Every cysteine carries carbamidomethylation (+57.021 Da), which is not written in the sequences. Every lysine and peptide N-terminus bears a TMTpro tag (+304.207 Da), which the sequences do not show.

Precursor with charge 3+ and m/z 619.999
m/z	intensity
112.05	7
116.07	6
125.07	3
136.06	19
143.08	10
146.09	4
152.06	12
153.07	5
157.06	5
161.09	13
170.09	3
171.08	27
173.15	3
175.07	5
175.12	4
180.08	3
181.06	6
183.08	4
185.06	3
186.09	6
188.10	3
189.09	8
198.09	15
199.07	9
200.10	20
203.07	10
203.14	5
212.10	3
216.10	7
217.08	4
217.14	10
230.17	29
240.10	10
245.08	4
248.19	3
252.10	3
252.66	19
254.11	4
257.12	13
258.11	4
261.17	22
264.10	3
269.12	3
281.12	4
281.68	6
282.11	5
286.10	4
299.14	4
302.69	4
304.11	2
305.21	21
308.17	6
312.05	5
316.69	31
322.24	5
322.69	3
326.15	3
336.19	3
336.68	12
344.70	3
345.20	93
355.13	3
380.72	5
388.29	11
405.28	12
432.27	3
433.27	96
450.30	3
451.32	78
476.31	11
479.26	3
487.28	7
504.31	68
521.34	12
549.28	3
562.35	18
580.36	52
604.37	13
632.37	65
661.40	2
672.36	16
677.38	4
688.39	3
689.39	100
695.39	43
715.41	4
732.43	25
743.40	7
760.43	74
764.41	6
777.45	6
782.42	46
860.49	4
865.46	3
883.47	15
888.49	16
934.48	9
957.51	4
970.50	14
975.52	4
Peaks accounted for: int. ST-CO = 161.09 | int. ST-H2O = 171.08 | int. SD-CO = 175.07 | int. SD-H2O = 185.06 | int. QG = 186.09 | int. QS-CO = 188.10 | int. ST = 189.09 | int. QS-H2O = 198.09 | int. AQ = 200.10 | int. SD = 203.07 | int. QS = 216.10 | int. DE-CO = 217.08 | int. DE = 245.08 | int. AQG = 257.12 | y2-H2O(2+) = 281.68 | int. TSD-H2O = 286.10 | int. TSD = 304.11 | tag ion = 305.21 | a1 = 405.28 | b1 = 433.27 | y1 = 451.32 | a2 = 476.31 | b2-NH3 = 487.28 | b2 = 504.31 | y2-H2O = 562.35 | y2 = 580.36 | a3 = 604.37 | b3 = 632.37 | a4 = 661.40 | b4-NH3 = 672.36 | y3-H2O = 677.38 | b4 = 689.39 | y3 = 695.39 | a5 = 732.43 | b5-NH3 = 743.40 | b5 = 760.43 | y4-H2O = 764.41 | y4 = 782.42 | a6 = 860.49 | y5-H2O = 865.46 | y5 = 883.47 | b6 = 888.49 | b7-H2O = 957.51 | y6 = 970.50 | b7 = 975.52
Candidates: {"QAQGAQSTSDEK": "very high"}
Molecular formula: C64[13C]14H130N18[15N]4O29 | Theoretical neutral mass: 1856.9725 Da | Intensity explained: 68% | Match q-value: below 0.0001 | Organism: Homo sapiens

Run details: Organism of origin: Homo sapiens. The protease here was trypsin. How were the spectra acquired? On Orbitrap Exploris 480, using HCD.